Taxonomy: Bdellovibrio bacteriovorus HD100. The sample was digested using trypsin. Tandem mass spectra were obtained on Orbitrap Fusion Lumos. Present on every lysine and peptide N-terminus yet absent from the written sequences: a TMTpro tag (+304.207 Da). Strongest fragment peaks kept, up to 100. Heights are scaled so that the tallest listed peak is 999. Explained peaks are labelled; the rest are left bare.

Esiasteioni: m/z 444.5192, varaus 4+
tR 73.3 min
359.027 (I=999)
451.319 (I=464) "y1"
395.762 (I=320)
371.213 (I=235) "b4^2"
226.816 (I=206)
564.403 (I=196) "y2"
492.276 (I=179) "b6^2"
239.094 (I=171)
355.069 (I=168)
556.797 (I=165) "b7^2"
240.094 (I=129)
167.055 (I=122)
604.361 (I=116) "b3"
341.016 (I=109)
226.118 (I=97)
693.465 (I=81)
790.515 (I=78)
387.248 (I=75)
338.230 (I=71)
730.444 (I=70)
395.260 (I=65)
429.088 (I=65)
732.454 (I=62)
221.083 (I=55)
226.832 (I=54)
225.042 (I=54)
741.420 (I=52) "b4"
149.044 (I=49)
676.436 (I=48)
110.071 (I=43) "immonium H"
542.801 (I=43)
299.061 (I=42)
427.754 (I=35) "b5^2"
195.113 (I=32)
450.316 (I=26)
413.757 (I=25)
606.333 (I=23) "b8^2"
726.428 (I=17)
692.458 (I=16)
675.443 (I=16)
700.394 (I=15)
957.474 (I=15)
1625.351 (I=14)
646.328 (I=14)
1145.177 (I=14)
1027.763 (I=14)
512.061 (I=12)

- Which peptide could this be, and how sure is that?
  ALDHIEEVIK
Posterior probability: 99%
Other contenders: nothing close

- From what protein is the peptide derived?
  DNA gyrase subunit A (gyrA, Q6MRR7), residues 387 to 396.